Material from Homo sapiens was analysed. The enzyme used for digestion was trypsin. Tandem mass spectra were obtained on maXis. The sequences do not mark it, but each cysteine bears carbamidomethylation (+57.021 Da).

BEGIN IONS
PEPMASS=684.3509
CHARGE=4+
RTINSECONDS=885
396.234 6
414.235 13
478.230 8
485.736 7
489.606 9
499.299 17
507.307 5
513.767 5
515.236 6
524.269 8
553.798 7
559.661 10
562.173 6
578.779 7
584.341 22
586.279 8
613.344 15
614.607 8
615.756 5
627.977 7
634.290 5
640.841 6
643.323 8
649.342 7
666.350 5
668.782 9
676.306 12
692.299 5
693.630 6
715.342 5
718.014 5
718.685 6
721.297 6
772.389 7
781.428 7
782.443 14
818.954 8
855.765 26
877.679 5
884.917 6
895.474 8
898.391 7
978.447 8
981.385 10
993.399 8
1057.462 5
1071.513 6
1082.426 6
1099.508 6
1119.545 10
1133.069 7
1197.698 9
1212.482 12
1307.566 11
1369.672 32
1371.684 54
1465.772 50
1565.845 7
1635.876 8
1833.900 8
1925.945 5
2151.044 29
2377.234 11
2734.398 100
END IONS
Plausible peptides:
1. AVGDKLPECEAVCGKPKNPANPVQR (highly likely)
Modified residues: only the fixed ones; Mass error: +2.0 ppm; Cleavages seen: 8 of 24
Matched peaks: {"499.299": "y4", "613.344": "y5", "781.428": "y7", "895.474": "y8", "1465.772": "y13", "1635.876": "y15", "2151.044": "y19", "584.341": "b6", "485.736": "b9^2+", "1099.508": "b10", "1071.513": "a10", "414.235": "int GDKL"}